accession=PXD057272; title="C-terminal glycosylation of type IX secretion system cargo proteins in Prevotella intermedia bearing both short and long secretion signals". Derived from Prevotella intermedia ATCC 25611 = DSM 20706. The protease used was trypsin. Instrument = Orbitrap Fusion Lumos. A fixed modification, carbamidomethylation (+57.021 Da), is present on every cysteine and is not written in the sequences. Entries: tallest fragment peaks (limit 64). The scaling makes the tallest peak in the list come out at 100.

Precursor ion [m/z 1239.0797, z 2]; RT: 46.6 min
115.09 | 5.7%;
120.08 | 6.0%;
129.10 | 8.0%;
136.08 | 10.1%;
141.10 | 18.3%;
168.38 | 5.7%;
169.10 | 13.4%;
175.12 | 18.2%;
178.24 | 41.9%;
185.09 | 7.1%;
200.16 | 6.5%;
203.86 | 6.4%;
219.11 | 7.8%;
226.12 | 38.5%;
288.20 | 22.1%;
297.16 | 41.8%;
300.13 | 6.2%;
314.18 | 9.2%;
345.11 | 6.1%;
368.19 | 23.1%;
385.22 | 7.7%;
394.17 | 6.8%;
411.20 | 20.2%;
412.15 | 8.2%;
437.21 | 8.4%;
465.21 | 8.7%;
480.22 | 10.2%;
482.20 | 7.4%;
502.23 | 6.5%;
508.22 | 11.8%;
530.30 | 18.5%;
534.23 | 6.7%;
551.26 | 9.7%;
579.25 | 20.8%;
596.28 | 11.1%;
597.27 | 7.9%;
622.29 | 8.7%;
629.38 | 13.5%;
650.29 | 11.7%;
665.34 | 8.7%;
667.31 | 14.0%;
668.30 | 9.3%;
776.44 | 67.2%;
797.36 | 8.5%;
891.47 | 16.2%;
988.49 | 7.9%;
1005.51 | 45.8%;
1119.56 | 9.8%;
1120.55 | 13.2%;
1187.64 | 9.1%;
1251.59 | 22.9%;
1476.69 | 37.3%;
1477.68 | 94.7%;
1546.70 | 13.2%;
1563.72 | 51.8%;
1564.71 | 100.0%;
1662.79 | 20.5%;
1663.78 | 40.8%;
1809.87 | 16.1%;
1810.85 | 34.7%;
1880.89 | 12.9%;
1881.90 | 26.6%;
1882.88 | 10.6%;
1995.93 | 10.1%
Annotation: {"F immonium": 120.08, "a2": 141.10, "b2": 169.10, "y1": 175.12, "int SP": 185.09, "int AF": 219.11, "int PQ": 226.12, "y2": 288.20, "b3": 297.16, "int ANN": 300.13, "int N[Deamidated]ND": 345.11, "b4": 368.19, "y3-NH3": 385.22, "int PQAN": 411.20, "b5-NH3": 465.21, "y4": 530.30, "b6-NH3": 579.25, "b6": 596.28, "y5": 629.38, "b7-NH3": 650.29, "b7": 667.31, "y6": 776.44, "b8-NH3": 797.36, "y7": 891.47, "y8-NH3": 988.49, "y8": 1005.51, "y9": 1120.55, "y10": 1251.59, "y12": 1477.68, "y13-H2O": 1546.70, "y13": 1564.71, "y14": 1663.78, "y15": 1810.85, "y16": 1881.90, "y17": 1995.93}
Possible sequences:
1. APQANNAFVSPEMN[Deamidated]NDFVQNLR	secure
Molecular formula: C106H161N31O36S; Precursor error: +0.3 ppm; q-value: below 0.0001; Protein match: TonB-dependent receptor (CTM53_00360, A0AAJ3VD87); Protein positions: 570-591; Taxon: Prevotella intermedia